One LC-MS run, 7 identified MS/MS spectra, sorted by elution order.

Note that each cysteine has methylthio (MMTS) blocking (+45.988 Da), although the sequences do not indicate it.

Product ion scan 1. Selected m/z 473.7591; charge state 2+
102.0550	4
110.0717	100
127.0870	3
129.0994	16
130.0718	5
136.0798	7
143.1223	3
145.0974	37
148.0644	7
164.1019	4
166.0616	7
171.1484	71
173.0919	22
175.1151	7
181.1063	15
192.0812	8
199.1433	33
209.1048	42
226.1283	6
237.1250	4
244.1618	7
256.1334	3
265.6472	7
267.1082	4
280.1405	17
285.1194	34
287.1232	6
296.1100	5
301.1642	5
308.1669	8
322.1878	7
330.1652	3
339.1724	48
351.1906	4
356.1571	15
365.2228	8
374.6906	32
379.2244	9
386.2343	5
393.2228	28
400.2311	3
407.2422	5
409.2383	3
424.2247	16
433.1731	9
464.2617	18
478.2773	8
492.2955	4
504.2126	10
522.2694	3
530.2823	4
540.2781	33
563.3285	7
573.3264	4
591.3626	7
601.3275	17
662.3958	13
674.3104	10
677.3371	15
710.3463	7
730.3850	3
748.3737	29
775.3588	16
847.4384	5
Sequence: VVAHALAHE (0.99)
Modifications: none; Elemental formula: C42H67N13O12; Theoretical neutral mass: 945.5032 Da; Mass error: +0.5 ppm; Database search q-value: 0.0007; Order not shown by the fragments: none
Assignments:
m/z 285.1194: y2
m/z 356.1571: y3
m/z 540.2781: y5
m/z 677.3371: y6
m/z 339.1724: y6++
m/z 748.3737: y7
m/z 374.6906: y7++
m/z 847.4384: y8
m/z 424.2247: y8++
m/z 199.1433: b2
m/z 407.2422: b4
m/z 478.2773: b5
m/z 591.3626: b6
m/z 662.3958: b7
m/z 400.2311: b8++
m/z 267.1082: y2-H2O
m/z 522.2694: y5-H2O
m/z 330.1652: y6-H2O++
m/z 171.1484: a2
m/z 209.1048: int AH
m/z 280.1405: int AHA
m/z 322.1878: int HAL
m/z 393.2228: int AHAL
m/z 102.0550: imm E
m/z 110.0717: imm H

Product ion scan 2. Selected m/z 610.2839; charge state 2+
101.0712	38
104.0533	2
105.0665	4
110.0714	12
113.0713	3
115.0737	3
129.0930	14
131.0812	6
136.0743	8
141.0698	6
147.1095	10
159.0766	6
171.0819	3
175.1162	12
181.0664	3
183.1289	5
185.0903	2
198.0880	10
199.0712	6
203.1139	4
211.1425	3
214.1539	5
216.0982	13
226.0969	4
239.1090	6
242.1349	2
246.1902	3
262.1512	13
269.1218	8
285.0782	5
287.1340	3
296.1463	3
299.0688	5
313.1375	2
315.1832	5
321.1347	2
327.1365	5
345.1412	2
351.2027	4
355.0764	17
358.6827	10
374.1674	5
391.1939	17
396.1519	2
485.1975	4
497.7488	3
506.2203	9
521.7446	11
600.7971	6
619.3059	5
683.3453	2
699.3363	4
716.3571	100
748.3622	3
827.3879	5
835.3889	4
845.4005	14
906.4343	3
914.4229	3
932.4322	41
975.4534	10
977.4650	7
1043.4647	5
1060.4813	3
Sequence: ASQSEPLDESR as its M+1 isotope (0.99)
Modifications: none; Elemental formula: C48H79N15O22; Theoretical neutral mass: 1217.5524 Da; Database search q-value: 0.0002; Protein: Pro-glucagon (GCG, P68259); Organism: Gallus gallus; Order not shown by the fragments: A1-S2, S10-R11
Assignments:
m/z 262.1512: y2
m/z 391.1939: y3
m/z 506.2203: y4
m/z 619.3059: y5
m/z 716.3571: y6
m/z 358.6827: y6++
m/z 845.4005: y7
m/z 932.4322: y8
m/z 1060.4813: y9
m/z 159.0766: b2
m/z 287.1340: b3
m/z 374.1674: b4
m/z 699.3363: y6-NH3
m/z 827.3879: y7-H2O
m/z 914.4229: y8-H2O
m/z 1043.4647: y9-NH3
m/z 521.7446: y9-H2O++
m/z 269.1218: b3-H2O
m/z 485.1975: b5-H2O
m/z 131.0812: a2
m/z 198.0880: int SQ-H2O
m/z 211.1425: int PL
m/z 216.0982: int SQ
m/z 345.1412: int QSE
m/z 101.0712: imm Q

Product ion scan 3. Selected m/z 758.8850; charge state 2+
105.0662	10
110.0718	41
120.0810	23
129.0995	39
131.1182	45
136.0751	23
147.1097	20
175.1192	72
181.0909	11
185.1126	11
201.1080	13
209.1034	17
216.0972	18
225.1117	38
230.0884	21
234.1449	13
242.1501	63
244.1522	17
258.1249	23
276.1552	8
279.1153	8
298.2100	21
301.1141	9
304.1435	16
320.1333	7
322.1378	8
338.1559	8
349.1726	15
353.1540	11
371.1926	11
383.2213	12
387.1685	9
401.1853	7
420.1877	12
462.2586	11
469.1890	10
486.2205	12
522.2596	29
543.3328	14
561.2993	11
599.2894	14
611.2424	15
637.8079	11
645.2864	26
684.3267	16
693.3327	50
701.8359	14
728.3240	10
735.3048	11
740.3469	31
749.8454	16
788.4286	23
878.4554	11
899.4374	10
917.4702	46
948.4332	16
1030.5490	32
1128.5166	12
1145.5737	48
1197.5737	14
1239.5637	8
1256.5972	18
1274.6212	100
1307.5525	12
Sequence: LQEDIENLREEK as its M+1 isotope (0.99)
Modifications: none; Elemental formula: C63H106N18O25; Theoretical neutral mass: 1514.7577 Da; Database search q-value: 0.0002; Order not shown by the fragments: N7-L8, R9-E10, E11-K12
Assignments:
m/z 276.1552: y2
m/z 561.2993: y4
m/z 788.4286: y6
m/z 917.4702: y7
m/z 1030.5490: y8
m/z 1145.5737: y9
m/z 1274.6212: y10
m/z 637.8079: y10++
m/z 701.8359: y11++
m/z 242.1501: b2
m/z 371.1926: b3
m/z 486.2205: b4
m/z 1256.5972: y10-H2O
m/z 693.3327: y11-NH3++
m/z 469.1890: b4-NH3

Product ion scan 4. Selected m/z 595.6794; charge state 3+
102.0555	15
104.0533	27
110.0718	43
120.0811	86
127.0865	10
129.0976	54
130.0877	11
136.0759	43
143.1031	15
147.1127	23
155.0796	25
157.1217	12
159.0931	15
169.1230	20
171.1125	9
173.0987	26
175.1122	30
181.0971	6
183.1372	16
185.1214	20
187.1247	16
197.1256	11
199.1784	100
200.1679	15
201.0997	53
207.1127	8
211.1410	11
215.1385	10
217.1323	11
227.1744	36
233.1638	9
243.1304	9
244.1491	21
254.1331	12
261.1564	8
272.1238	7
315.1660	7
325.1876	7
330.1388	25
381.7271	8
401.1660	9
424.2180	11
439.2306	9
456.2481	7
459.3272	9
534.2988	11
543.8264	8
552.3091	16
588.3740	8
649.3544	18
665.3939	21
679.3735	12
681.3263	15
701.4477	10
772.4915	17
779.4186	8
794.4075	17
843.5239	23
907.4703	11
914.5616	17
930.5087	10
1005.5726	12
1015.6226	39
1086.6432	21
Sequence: LTHSILPLLLEQYNK as its M+3 isotope (0.99)
Modifications: none; Elemental formula: C83H136N20O23; Theoretical neutral mass: 1781.0087 Da; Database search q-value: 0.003; Protein: MMS19 nucleotide excision repair protein (MMS19, A0A8V0ZLK5); Organism: Gallus gallus; Order not shown by the fragments: L1-T2, H3-S4, E11-Q12
Assignments:
m/z 147.1127: y1
m/z 261.1564: y2
m/z 424.2180: y3
m/z 681.3263: y5
m/z 794.4075: y6
m/z 907.4703: y7
m/z 215.1385: b2
m/z 439.2306: b4
m/z 552.3091: b5
m/z 665.3939: b6
m/z 381.7271: b7++
m/z 130.0877: y1-NH3
m/z 197.1256: b2-H2O
m/z 534.2988: b5-H2O
m/z 102.0555: imm E
m/z 110.0718: imm H
m/z 136.0759: imm Y

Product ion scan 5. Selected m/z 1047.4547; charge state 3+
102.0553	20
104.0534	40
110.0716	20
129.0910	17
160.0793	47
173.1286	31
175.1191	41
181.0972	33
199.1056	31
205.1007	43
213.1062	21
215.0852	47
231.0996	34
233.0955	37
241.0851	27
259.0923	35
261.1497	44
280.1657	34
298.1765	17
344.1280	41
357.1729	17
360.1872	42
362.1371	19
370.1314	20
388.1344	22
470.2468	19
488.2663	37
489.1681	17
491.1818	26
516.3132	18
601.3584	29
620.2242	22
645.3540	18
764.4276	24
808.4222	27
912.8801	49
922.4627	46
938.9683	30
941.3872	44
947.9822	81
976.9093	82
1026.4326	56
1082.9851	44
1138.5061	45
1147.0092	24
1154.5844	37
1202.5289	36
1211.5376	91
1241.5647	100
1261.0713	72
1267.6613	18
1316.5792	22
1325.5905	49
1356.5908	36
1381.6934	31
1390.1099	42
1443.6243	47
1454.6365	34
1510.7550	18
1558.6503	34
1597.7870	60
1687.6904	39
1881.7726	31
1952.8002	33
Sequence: MTEEEVEQLVAGHEDSN(+0.98)GCINYEELVR (0.99)
Modifications: deamidation on N17; Elemental formula: C129H202N34O51S3; Theoretical neutral mass: 3139.3420 Da; Mass error: +0.1 ppm; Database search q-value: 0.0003; Protein: Myosin light polypeptide 6 (MYL6, P02607); Organism: Gallus gallus; Order not shown by the fragments: M1-T2, G18-I20, E24-V26
Assignments:
m/z 175.1191: y1
m/z 516.3132: y4
m/z 645.3540: y5
m/z 808.4222: y6
m/z 922.4627: y7
m/z 1241.5647: y10
m/z 1356.5908: y11
m/z 1443.6243: y12
m/z 1558.6503: y13
m/z 1687.6904: y14
m/z 912.8801: y15++
m/z 1881.7726: y16
m/z 941.3872: y16++
m/z 1952.8002: y17
m/z 976.9093: y17++
m/z 1026.4326: y18++
m/z 1082.9851: y19++
m/z 1147.0092: y20++
m/z 1211.5376: y21++
m/z 1261.0713: y22++
m/z 1325.5905: y23++
m/z 1390.1099: y24++
m/z 1454.6365: y25++
m/z 233.0955: b2
m/z 362.1371: b3
m/z 491.1818: b4
m/z 620.2242: b5
m/z 1138.5061: y20-NH3++
m/z 1202.5289: y21-H2O++
m/z 215.0852: b2-H2O
m/z 344.1280: b3-H2O
m/z 205.1007: a2
m/z 231.0996: int TE
m/z 259.0923: int EE
m/z 388.1344: int EEE
m/z 102.0553: imm E
m/z 104.0534: imm M
m/z 110.0716: imm H

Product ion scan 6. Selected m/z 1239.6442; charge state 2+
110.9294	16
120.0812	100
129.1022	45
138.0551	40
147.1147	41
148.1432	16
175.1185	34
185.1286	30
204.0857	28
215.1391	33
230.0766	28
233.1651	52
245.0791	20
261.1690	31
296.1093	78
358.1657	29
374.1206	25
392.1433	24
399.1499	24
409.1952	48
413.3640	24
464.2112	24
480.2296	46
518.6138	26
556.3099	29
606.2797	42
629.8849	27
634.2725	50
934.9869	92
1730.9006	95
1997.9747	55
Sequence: LFEDELTLDNLTRPQLVALCK as its M+1 isotope (0.90)
Modifications: only the fixed ones; Elemental formula: C109H181N27O34S2; Theoretical neutral mass: 2476.2706 Da; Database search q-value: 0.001; Protein: Mitochondrial proton/calcium exchanger protein (LETM1, Q5ZK33); Organism: Gallus gallus; Order not shown by the fragments: L1-E5, T7-V17
Assignments:
m/z 147.1147: y1
m/z 296.1093: y2
m/z 409.1952: y3
m/z 480.2296: y4
m/z 1730.9006: y15
m/z 634.2725: b5
m/z 129.1022: y1-H2O
m/z 233.1651: a2
m/z 606.2797: a5
m/z 185.1286: int AL
m/z 215.1391: int LT
m/z 230.0766: int DN
m/z 245.0791: int ED
m/z 374.1206: int EDE
m/z 392.1433: int FED
m/z 120.0812: imm F

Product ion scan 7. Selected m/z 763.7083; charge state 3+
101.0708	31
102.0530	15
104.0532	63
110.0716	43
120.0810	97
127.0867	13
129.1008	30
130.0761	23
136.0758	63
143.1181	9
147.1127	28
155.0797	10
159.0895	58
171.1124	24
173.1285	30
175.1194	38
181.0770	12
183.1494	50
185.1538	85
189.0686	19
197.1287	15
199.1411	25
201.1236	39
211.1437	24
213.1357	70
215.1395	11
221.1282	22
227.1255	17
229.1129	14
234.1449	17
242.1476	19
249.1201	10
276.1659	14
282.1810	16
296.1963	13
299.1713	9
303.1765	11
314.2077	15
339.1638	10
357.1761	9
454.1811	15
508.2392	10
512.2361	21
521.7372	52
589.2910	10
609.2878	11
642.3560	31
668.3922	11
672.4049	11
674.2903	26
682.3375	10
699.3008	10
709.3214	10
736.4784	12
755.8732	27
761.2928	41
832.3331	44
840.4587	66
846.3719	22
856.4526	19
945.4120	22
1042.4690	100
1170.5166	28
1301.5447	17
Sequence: IVTVSSVMGIMGAPLASGYCASK as its M+1 isotope (0.90)
Modifications: only the fixed ones; Elemental formula: C98H166N24O30S4; Theoretical neutral mass: 2287.1085 Da; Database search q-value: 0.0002; Protein: Dehydrogenase/reductase 7 (DHRS7, A0A8V0Z0D4); Organism: Gallus gallus; Order not shown by the fragments: I1-T3, V4-M11, G12-A13, S17-Y19, C20-A21
Assignments:
m/z 147.1127: y1
m/z 234.1449: y2
m/z 454.1811: y4
m/z 761.2928: y7
m/z 832.3331: y8
m/z 945.4120: y9
m/z 1042.4690: y10
m/z 521.7372: y10++
m/z 1170.5166: y12
m/z 314.2077: b3
m/z 129.1008: y1-H2O
m/z 296.1963: b3-H2O
m/z 668.3922: b7-H2O
m/z 856.4526: b9-H2O
m/z 282.1810: int APL
m/z 104.0532: imm M
m/z 136.0758: imm Y

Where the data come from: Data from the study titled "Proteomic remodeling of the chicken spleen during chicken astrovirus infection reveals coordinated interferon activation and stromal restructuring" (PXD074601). Organism: Gallus gallus. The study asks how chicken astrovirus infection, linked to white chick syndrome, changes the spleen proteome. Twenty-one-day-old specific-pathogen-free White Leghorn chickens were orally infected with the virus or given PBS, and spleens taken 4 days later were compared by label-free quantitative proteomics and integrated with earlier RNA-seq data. Sample conditions: strain: specific-pathogen-free White Leghorn; material: spleen; time: 4 days post-infection. The peptides result from digestion with trypsin. The mass spectrometer used for acquisition was Q Exactive.